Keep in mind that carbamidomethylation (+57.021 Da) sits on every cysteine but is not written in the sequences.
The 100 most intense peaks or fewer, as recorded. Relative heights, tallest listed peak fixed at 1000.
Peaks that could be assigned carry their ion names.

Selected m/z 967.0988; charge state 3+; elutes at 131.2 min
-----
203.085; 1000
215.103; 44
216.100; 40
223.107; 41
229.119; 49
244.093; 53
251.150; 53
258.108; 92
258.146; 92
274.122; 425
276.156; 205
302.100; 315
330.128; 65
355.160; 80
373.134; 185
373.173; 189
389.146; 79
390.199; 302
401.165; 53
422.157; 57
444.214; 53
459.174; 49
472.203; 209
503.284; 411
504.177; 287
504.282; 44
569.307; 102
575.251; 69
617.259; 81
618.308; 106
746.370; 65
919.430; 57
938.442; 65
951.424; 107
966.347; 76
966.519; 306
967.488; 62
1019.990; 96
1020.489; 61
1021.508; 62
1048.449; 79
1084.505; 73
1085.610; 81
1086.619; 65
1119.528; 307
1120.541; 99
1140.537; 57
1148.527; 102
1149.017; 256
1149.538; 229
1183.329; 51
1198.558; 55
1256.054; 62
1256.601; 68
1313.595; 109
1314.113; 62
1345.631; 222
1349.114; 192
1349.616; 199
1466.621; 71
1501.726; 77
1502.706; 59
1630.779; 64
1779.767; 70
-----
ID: unidentified

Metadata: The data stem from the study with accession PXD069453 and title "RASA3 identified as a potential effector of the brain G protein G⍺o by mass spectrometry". Species sampled: Mus musculus. Digestion was done with trypsin. Tandem mass spectra were obtained on Q Exactive Plus by means of HCD fragmentation.